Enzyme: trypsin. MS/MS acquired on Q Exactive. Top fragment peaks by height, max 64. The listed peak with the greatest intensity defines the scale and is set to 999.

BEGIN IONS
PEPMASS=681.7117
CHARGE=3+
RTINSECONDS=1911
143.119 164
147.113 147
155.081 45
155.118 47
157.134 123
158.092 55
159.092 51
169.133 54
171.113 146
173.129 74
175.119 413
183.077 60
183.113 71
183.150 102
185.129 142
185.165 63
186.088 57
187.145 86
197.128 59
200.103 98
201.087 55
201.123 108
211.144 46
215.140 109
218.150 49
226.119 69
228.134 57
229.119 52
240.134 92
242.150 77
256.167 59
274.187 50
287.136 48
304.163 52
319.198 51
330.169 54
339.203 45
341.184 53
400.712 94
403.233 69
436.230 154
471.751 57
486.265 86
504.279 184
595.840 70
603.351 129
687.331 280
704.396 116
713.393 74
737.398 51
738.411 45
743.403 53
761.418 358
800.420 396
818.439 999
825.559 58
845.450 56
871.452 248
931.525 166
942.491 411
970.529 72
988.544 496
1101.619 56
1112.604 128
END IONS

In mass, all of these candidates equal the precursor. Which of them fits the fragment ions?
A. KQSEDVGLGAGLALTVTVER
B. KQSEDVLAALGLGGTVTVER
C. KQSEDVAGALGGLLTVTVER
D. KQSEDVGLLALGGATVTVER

The answer is B.

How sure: 99%
Marked peaks: 818.439 (y8), 988.544 (y10), 175.119 (y1), 942.491 (b9), 800.420 (b7), 761.418 (y7), 687.331 (b6), 871.452 (b8), 504.279 (y4), 931.525 (y9), 143.119 (LG-28 internal), 436.230 (b8^2), 171.113 (LG internal), 185.129 (LA internal), 603.351 (y5), 1112.604 (b11), 157.134 (LA-28 internal), 704.396 (y6), 201.123 (TV internal), 400.712 (b7^2), 240.134 (b2-17), 486.265 (y4-18), 242.150 (ALG internal), 173.129 (TV-28 internal), 970.529 (y10-18), 183.113 (TV-18 internal), 403.233 (y3), 256.167 (LAA internal), 228.134 (GLG internal), 471.751 (b9^2), 158.092 (y1-17), 330.169 (TVE internal), 743.403 (y7-18), 304.163 (y2), 229.119 (VE internal), 287.136 (y2-17)